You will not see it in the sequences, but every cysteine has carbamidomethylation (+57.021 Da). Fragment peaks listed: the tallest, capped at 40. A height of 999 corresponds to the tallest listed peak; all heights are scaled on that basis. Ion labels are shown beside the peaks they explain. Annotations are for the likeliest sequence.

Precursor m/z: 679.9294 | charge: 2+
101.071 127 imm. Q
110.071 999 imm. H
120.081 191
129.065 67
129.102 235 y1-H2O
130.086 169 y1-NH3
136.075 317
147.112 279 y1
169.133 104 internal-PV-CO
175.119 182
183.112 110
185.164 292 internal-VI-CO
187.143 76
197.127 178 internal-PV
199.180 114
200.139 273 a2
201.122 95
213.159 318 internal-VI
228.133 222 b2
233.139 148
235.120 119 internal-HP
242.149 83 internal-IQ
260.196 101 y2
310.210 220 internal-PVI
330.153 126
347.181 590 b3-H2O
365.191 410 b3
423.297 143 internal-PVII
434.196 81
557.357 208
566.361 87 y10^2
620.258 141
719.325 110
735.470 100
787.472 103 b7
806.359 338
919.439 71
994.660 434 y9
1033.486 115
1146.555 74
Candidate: NIHPVIIIQALK [probable]
Modified residues: none | Formula: C64H111N17O15 | Monoisotopic mass: 1357.8446 Da | Mass error: -0.2 ppm | Intensity explained: 67% | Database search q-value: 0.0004 | Source protein: T-complex protein 1 subunit gamma (DASC09_051860, A0AAV5QTI2) | Location: 115-126

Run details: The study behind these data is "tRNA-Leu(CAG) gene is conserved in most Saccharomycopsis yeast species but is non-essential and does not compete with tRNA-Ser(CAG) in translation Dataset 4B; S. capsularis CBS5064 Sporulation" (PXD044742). The sample analysed here came from Saccharomycopsis capsularis. Experimental condition: strain: CBS 5064; material: cells; treatment: sporulation conditions; medium: YM agar; time: 24 days at 25 °C. The proteins were cleaved with trypsin. Instrument and fragmentation method: Q Exactive, HCD.